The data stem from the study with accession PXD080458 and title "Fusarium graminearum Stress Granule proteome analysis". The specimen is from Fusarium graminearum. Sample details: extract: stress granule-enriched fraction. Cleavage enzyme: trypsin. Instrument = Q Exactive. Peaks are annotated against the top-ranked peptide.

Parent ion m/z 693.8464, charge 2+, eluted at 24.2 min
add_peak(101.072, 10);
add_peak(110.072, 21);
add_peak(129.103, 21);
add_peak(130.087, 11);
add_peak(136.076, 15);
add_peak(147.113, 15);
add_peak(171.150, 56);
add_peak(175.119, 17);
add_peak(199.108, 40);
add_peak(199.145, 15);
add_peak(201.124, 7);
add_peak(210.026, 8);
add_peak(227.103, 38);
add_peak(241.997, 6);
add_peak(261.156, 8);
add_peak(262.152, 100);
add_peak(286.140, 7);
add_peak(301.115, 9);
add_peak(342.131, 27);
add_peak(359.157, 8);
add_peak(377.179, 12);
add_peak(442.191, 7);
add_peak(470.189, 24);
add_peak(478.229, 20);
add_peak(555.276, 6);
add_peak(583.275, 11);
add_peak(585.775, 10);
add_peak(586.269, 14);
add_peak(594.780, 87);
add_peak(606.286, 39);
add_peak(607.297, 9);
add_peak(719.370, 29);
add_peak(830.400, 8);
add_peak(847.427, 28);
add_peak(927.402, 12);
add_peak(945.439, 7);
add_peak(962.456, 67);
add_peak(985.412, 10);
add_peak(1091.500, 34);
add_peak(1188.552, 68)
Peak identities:
175.119,y1
262.152,y2
377.179,y3
478.229,y4
606.286,y5
719.370,y6
847.427,y7
962.456,y8
1091.500,y9
1188.552,y10
594.780,y10^2+
199.145,b2
830.400,y7-17
945.439,y8-17
585.775,y10-18^2+
586.269,y10-17^2+
171.150,a2
199.108,internal-PE-28
227.103,internal-PE
342.131,internal-PED
470.189,internal-PEDQ
583.275,internal-PEDQL
101.072,Q immonium
Leading candidate: VVPEDQLQTDSR
Estimated confidence: high, 99%
Mods: none
Chemical formula: C57H95N17O23
Theoretical neutral mass: 1385.6787 Da
Mass error: -0.3 ppm
Share of listed intensity explained: 81%
Bonds covered: 10 of 11
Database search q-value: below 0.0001
Protein's organism: Gibberella zeae
Measured neutral mass: 1385.678 Da